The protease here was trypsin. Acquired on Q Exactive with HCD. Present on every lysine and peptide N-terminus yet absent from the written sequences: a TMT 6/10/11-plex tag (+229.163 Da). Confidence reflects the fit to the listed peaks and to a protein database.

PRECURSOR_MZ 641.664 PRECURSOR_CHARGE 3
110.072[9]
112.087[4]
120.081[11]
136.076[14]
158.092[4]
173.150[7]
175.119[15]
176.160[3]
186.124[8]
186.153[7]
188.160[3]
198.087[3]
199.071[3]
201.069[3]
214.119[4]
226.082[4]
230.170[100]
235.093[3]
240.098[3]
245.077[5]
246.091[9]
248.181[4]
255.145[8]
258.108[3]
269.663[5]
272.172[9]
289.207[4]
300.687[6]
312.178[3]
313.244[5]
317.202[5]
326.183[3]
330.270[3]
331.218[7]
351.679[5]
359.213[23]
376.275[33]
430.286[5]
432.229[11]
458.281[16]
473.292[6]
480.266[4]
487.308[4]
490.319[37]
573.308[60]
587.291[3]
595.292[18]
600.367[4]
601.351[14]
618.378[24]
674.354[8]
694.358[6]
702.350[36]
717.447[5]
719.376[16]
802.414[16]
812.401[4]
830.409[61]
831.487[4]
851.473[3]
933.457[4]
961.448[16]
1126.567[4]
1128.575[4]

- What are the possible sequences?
  1. EVDEQMMNVQNK	99%

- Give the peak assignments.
  376.275: y1, 490.319: y2, 618.378: y3, 717.447: y4, 831.487: y5, 359.213: b1, 458.281: b2, 573.308: b3, 702.350: b4, 830.409: b5, 961.448: b6, 473.292: y2-NH3, 600.367: y3-H2O, 601.351: y3-NH3, 812.401: b5-H2O, 331.218: a1, 430.286: a2, 674.354: a4, 802.414: a5, 933.457: a6, 186.124: internal NV-CO, 214.119: internal NV, 240.098: internal EQ-H2O, 245.077: internal DE, 246.091: internal MN, 258.108: internal EQ, 230.170: whole tag